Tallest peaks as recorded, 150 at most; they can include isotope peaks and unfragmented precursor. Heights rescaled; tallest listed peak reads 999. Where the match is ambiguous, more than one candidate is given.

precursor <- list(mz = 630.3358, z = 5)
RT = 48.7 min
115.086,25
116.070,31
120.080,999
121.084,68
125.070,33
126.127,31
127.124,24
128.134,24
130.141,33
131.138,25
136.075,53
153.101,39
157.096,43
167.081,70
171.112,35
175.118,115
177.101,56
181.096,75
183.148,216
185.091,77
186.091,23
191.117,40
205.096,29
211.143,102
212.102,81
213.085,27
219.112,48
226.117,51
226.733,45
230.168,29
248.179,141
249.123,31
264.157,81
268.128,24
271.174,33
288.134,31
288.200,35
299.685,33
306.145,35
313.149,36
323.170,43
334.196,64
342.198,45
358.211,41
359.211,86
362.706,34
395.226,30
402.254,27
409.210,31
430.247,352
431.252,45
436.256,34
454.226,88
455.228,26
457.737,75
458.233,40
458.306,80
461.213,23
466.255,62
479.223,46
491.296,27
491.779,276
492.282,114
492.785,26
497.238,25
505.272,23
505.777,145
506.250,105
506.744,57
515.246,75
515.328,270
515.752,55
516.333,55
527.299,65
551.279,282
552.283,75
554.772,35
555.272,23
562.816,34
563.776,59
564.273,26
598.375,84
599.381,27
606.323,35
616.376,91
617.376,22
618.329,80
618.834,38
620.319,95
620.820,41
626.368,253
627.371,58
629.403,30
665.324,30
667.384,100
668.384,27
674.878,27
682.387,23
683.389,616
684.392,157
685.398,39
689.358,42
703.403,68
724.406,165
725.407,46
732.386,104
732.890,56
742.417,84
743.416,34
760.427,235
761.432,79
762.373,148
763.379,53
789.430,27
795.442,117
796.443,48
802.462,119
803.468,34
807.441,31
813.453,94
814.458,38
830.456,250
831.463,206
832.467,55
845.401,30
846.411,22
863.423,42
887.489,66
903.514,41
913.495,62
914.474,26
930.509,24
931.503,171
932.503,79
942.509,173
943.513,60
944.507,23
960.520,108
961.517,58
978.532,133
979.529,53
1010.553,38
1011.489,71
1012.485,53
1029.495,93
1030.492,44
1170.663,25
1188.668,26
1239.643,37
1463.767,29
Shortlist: none found

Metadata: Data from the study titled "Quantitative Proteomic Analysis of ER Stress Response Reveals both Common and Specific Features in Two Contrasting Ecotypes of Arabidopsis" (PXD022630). Origin (species): Arabidopsis thaliana. Experimental condition: material: whole seedlings. Proteins were digested with trypsin. The instrument was Q Exactive, and the fragmentation method was HCD.